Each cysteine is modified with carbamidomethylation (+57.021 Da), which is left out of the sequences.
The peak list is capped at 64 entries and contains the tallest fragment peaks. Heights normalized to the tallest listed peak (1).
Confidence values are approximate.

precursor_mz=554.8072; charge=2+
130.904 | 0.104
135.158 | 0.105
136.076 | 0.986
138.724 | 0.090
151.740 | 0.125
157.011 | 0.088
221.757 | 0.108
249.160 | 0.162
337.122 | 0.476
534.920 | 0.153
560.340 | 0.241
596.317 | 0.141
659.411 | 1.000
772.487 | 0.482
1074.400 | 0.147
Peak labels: 659.411 is y6 | 136.076 is imm Y | 772.487 is y7 | 337.122 is b2 | 560.340 is y5
Proposed sequence: [+42.0106]-MYIVSNLVK - 90%
Mods: acetylation on the N-terminus | Monoisotopic mass: 1107.5998 Da | Precursor error: +0.0 ppm | Intensity explained: 72% | Bond coverage: 3 of 8 | Neutral mass: 1107.600 Da | Residues whose order the peaks leave open: M1-Y2, S5-K9

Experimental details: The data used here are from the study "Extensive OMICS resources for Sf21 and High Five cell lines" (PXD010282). The study's record names Spodoptera frugiperda and Trichoplusia ni. Sample details: strain: High Five; material: cells; extract: tryptic peptides, high pH reversed-phase prefractionated; method: MaxQuant Andromeda peak list, HCD FTMS. enzyme=trypsin. Charge deconvolution was applied to those fragments whose charge was readable.